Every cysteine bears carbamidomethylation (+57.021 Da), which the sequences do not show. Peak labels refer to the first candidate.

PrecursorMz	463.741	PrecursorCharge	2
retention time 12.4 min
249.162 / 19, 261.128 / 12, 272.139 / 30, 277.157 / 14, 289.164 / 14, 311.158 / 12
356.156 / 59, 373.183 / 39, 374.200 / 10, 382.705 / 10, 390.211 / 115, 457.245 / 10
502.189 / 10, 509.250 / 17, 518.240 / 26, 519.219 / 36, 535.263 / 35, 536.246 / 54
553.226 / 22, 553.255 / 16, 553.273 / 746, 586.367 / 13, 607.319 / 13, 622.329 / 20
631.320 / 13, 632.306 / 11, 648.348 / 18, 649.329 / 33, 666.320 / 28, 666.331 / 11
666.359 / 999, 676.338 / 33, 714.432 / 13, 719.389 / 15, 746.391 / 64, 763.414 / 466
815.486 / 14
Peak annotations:
289.164 y2
390.211 y3
553.273 y4
666.359 y5
763.414 y6
261.128 b2
272.139 y2-NH3
373.183 y3-NH3
535.263 y4-H2O
536.246 y4-NH3
648.348 y5-H2O
649.329 y5-NH3
746.391 y6-NH3
249.162 internal-LY-CO
277.157 internal-LY
Proposed peptide: YPLYTNR (confident)
Modifications: none
Intensity explained: 87%
Neutral mass: 925.467 Da
Stretches of unproven order: N6-R7

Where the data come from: Peptides were generated by digestion with trypsin. Instrument of acquisition: timsTOF Pro.